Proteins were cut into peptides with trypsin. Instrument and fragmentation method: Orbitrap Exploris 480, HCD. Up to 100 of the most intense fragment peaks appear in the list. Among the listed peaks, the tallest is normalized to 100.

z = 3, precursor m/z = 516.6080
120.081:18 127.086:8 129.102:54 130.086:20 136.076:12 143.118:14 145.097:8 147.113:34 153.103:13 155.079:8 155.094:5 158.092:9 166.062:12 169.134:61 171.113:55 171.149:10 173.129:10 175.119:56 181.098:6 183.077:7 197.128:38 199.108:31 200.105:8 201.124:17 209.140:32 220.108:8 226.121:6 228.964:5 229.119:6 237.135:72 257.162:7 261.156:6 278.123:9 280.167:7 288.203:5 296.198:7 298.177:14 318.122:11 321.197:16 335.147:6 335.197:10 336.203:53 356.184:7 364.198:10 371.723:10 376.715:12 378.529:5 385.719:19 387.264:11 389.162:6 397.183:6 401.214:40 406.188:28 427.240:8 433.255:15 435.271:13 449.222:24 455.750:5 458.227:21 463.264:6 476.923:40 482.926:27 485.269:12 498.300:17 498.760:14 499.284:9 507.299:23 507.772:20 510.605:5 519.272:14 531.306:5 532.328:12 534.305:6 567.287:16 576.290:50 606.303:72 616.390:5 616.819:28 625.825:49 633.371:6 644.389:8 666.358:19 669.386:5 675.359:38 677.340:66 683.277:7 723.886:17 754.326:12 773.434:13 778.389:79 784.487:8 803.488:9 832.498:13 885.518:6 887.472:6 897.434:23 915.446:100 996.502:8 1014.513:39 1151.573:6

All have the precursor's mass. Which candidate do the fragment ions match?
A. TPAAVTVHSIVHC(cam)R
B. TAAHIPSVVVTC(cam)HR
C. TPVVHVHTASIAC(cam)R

Answer: C

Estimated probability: 99%
Annotated peaks: 175.119 -> y1 +R, 335.147 -> y2 +C(cam), 406.188 -> y3 +A, 519.272 -> y4 +I, 606.303 -> y5 +S, 677.340 -> y6 +A, 778.389 -> y7 +T, 915.446 -> y8 +H, 458.227 -> y8++, 1014.513 -> y9 +V, 1151.573 -> y10 +H, 576.290 -> y10++, 625.825 -> y11++ +V, 675.359 -> y12++ +V, 723.886 -> y13++ +P, 482.926 -> y13+++, 199.108 -> b2 +TP, 298.177 -> b3 +V, 534.305 -> b5 +VH, 633.371 -> b6 +V, 385.719 -> b7++ +H, 158.092 -> y1-NH3, 318.122 -> y2-NH3, 389.162 -> y3-NH3, 897.434 -> y8-H2O, 449.222 -> y8-H2O++, 996.502 -> y9-H2O, 498.760 -> y9-H2O++, 567.287 -> y10-H2O++, 616.819 -> y11-H2O++, 666.358 -> y12-H2O++, 181.098 -> b2-H2O, 280.167 -> b3-H2O, 376.715 -> b7-H2O++, 427.240 -> b8-H2O++, 171.113 -> a2, 510.605 -> precursor-H2O+++, 169.134 -> int(PV-CO), 173.129 -> int(SI-CO), 197.128 -> int(PV), 201.124 -> int(SI), 209.140 -> int(VH-CO), 237.135 -> int(VH), 296.198 -> int(PVV), 336.203 -> int(VVH), 397.183 -> int(HTAS), 433.255 -> int(PVVH), 435.271 -> int(VVHV), 532.328 -> int(PVVHV), 669.386 -> int(PVVHVH)